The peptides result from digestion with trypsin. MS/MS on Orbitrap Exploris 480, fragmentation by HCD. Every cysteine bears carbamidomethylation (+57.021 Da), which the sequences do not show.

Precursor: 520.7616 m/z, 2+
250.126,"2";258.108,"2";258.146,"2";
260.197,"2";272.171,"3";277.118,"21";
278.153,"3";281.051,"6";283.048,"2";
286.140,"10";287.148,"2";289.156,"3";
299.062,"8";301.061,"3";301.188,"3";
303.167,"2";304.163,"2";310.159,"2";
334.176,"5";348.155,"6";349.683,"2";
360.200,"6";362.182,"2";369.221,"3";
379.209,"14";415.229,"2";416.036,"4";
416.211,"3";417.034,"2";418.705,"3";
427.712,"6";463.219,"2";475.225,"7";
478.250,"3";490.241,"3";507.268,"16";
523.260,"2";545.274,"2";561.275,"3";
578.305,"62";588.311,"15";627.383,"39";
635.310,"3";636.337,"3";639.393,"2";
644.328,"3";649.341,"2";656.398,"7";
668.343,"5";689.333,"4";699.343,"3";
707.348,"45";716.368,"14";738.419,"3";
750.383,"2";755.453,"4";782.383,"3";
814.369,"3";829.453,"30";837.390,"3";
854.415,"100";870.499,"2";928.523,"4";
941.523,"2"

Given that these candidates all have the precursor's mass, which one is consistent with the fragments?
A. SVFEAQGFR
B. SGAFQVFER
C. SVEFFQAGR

SVFEAQGFR, candidate A. b and y ions matched to peaks: 8 for A, 1 for B and 4 for C.

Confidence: 0.99
Ion assignments: y7 854.42, y5 578.31, y6 707.35, internal-FE 277.12, y4 507.27, y3 379.21, y7 2+ 427.71, internal-FEA 348.16, b3 334.18, y6-H2O 689.33, y5-NH3 561.28, y7-NH3 837.39, y4-NH3 490.24, y7-H2O 2+ 418.71, y3-NH3 362.18, b4 463.22